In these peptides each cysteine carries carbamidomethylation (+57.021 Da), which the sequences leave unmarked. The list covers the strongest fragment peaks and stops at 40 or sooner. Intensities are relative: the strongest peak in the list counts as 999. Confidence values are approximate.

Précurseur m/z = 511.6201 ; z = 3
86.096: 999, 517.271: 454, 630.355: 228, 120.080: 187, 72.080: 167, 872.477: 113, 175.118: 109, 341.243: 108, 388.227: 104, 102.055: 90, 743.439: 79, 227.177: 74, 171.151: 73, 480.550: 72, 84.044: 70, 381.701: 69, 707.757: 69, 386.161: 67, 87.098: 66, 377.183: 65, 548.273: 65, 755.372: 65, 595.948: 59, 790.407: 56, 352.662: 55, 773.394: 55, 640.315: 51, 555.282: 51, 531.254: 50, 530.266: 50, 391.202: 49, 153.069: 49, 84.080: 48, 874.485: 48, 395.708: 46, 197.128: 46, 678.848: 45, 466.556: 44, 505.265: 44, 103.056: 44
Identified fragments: 175.118 (y1) | 388.227 (y3) | 517.271 (y4) | 630.355 (y5) | 743.439 (y6) | 872.477 (y7) | 548.273 (b5) | 790.407 (b7) | 395.708 (b7^2) | 530.266 (b5-H2O) | 531.254 (b5-NH3) | 72.080 (imm V) | 84.044 (imm E-H2O) | 86.096 (imm L/I) | 102.055 (imm E) | 120.080 (imm F) | 87.098 (imm L/I+i)
Sequences that fit:
#1 ASK[Carbamyl]AFLELLENVR (45%)
#2 [Carbamyl]-ASKAFLELLENVR (35%)
#3 something unlisted (20%)
Positional isomers that this scan does not fully resolve.
Protein's organism: Haloferax mediterranei

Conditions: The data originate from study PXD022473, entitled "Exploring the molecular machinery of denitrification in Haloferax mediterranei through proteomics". The sample was obtained from Haloferax mediterranei ATCC 33500. Experimental condition: strain: R-4 (ATCC 33500); material: membrane fraction (detergent micelles); genotype: wild type; treatment: anaerobic with 50 mM nitrate (denitrifying); time: 6 days anaerobic incubation; medium: 20% salt water with 0.5% yeast extract; extract: Triton X-100 solubilised membrane proteins; method: reversed-phase peptide LC, positive ESI QTOF, Auto MS/MS. The protease here was trypsin. The peptide ions were fragmented by CID.